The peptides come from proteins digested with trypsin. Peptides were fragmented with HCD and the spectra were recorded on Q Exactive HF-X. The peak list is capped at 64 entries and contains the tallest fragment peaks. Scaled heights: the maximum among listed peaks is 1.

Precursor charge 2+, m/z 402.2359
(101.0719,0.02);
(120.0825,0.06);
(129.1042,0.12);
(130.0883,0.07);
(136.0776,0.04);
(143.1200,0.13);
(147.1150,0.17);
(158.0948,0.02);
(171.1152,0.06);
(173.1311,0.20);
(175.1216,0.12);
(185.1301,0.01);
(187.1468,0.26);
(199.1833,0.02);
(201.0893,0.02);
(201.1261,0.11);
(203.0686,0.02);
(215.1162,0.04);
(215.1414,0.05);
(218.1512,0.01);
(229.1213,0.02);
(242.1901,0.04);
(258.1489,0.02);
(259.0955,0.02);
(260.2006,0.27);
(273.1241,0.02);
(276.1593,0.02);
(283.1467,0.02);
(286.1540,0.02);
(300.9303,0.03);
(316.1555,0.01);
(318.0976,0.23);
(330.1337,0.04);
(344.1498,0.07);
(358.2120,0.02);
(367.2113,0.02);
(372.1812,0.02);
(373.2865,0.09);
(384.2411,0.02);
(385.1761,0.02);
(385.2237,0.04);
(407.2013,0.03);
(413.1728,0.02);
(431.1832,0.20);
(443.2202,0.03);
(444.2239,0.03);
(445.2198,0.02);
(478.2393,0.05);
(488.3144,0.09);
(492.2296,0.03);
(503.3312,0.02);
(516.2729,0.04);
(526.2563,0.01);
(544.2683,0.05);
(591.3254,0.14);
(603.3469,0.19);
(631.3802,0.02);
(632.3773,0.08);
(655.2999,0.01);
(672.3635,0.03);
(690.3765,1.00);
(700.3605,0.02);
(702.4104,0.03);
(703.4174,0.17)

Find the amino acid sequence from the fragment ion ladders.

The precursor m/z of 402.2359 at charge 2+ translates to a neutral mass of 802.457 Da.

y series, reading in from the C-terminus, initial value water plus a proton (19.018):
y1 147.1150: +128.0972 = K
y2 260.2006: +113.0856 = L/I
y3 373.2865: +113.0859 = L/I
y4 488.3144: +115.0279 = D
y5 603.3469: +115.0325 = D
y6 690.3765: +87.0296 = S
MH+ minus the last y ion: 113.09 = L/I

We read the b series from the N-terminus, starting from a proton (1.007):
b2 201.1261: +200.1188 = possibly L/I + S, or T + V (order not shown)
b3 316.1555: +115.0294 = D
b4 431.1832: +115.0277 = D
b5 544.2683: +113.0851 = L/I
The gap from the last b ion to the whole peptide (MH+, less water) is 241.19, which corresponds to possibly K + L/I (order not shown)

Result: ISDDILK, 802.444 Da (calculated). The mass differences alone cannot distinguish L from I.

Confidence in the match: 99%
Peak labels: y(6) (690.3765) | y(2) (260.2006) | internal SDD (318.0976) | b(4) (431.1832) | a(2) (173.1311) | y(5) (603.3469) | y(1) (147.1150) | y(1)-H2O (129.1042) | b(2) (201.1261) | y(4) (488.3144) | y(3) (373.2865) | internal DDI (344.1498) | y(1)-NH3 (130.0883) | b(5) (544.2683) | y(2)-H2O (242.1901) | a(5) (516.2729) | y(6)-H2O (672.3635) | b(4)-H2O (413.1728) | internal DI (229.1213) | internal SD (203.0686) | b(3) (316.1555) | b(5)-H2O (526.2563)